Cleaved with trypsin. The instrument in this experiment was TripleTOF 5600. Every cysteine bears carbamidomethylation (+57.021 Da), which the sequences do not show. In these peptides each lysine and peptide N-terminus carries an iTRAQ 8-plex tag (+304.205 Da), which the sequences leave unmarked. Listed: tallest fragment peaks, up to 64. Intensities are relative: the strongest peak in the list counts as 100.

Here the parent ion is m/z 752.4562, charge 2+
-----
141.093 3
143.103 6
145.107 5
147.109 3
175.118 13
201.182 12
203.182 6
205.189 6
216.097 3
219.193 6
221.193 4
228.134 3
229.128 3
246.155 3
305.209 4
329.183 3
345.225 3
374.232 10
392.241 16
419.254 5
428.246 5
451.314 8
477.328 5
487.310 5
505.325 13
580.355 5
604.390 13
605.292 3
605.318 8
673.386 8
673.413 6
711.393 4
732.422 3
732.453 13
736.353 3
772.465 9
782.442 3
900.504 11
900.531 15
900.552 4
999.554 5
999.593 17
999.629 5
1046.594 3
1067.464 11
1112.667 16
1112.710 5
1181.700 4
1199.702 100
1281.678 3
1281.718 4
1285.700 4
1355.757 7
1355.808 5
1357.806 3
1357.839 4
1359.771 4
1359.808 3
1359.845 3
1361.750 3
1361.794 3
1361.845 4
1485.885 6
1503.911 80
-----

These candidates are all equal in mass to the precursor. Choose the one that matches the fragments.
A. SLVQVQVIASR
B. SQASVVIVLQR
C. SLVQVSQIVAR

Answer: C, SLVQVSQIVAR. Matches (b and y ions) = 10 for A, 3 for B and 13 for C.

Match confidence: firm
Peak assignments:
y1	175.118
y2-NH3	229.128
y2	246.155
whole tag	305.209
y3	345.225
b1	392.241
int VSQI	428.246
a2	477.328
b2-H2O	487.310
b2	505.325
b3	604.390
y6	673.386
b4	732.453
y7	772.465
y8	900.531
b6-H2O	900.552
y9	999.593
b7	1046.594
y10	1112.667
prec	1503.911